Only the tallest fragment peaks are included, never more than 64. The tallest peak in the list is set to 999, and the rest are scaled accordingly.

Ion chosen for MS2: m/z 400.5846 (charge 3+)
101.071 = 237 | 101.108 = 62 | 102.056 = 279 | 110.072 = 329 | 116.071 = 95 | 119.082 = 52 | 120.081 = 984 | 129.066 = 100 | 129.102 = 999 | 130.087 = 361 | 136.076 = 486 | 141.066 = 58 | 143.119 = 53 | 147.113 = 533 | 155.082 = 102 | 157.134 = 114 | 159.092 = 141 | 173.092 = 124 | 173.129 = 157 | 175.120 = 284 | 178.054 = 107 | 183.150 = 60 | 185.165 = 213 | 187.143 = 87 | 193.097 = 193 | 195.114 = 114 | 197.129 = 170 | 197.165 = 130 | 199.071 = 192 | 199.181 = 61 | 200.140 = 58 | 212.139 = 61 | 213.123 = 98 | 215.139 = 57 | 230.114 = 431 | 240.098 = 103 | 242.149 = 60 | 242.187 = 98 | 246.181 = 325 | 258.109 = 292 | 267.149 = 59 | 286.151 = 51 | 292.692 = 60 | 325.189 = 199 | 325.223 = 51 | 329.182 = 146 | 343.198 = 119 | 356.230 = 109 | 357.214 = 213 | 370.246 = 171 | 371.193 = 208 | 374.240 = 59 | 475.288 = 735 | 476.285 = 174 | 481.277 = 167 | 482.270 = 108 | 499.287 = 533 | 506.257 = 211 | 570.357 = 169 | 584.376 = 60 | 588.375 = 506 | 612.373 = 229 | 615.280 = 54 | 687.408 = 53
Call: KIQEILTQVK 99%
PTMs: none
Formula: C54H98N14O16
Theoretical neutral mass: 1198.7285 Da
Matched intensity: 51%
Cleavages seen: 8 of 9
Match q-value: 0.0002
Neutral mass: 1198.732 Da
Residues whose order the peaks leave open: K1-I2
What each peak is:
147.11  y1 +K
246.18  y2 +V
374.24  y3 +Q
475.29  y4 +T
588.38  y5 +L
242.19  b2 +KI
370.25  b3 +Q
499.29  b4 +E
612.37  b5 +I
129.10  y1-H2O
130.09  y1-NH3
356.23  y3-H2O
357.21  y3-NH3
570.36  y5-H2O
481.28  b4-H2O
101.11  a1
584.38  a5
325.19  LTQ-H2O internal
329.18  TQV internal
343.20  LTQ internal
371.19  IQE internal
101.07  imm Q
102.06  imm E

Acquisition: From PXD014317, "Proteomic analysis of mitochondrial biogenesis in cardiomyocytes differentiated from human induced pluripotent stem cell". Organisms in this study: Homo sapiens and Mus musculus. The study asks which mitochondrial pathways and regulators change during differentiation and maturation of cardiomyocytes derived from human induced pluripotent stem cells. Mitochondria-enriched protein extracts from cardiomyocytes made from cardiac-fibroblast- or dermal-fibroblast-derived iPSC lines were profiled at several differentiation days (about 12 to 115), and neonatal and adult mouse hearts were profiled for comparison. Cleaved with trypsin. Instrument: Q Exactive.